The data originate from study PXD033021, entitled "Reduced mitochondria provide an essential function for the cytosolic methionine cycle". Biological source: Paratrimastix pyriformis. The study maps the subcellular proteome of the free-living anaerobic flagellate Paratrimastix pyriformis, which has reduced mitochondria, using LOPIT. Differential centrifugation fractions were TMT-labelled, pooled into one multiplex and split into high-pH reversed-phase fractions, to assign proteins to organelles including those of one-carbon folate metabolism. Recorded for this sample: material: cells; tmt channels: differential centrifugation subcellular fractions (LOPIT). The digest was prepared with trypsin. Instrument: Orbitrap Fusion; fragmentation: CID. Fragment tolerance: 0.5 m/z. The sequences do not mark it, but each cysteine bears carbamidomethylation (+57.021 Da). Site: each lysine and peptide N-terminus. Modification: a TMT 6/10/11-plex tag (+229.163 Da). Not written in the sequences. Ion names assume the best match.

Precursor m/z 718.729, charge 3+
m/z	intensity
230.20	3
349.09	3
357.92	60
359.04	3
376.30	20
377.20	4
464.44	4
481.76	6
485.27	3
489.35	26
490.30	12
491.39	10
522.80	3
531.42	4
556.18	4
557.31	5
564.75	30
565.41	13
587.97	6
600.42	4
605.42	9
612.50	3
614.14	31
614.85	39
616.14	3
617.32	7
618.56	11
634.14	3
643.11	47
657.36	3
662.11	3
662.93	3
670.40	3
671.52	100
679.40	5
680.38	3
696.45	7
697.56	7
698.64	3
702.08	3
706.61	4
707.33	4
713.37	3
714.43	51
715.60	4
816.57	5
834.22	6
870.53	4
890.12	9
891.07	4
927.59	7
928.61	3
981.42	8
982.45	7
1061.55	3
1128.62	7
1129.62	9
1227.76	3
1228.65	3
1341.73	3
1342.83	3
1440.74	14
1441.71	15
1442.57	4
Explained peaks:
* 376.30 = y1 +K
* 489.35 = y2 +L
* 617.32 = y3 +Q
* 714.43 = y4 +P
* 357.92 = y4^2
* 870.53 = y6 +GV
* 927.59 = y7 +G
* 464.44 = y7^2
* 981.42 = b6
* 1128.62 = b7 +F
* 564.75 = b7^2
* 614.14 = b8^2 +V
* 643.11 = b9^2 +G
* 1341.73 = b10 +G
* 671.52 = b10^2
* 1440.74 = b11 +V
* 890.12 = b14^2 +PQL
* 696.45 = y4-H2O
* 605.42 = b8-H2O^2
* 377.20 = y1 13C
* 490.30 = y2 13C
* 715.60 = y4 13C
* 928.61 = y7 13C
* 1441.71 = b11 13C
Candidates, best first:
- EQMSEFFVGGVPQLK (confident)
Monoisotopic mass: 2153.1597 Da; Bond coverage: 9 of 14; Species: Paratrimastix pyriformis; Precursor neutral mass: 2153.165 Da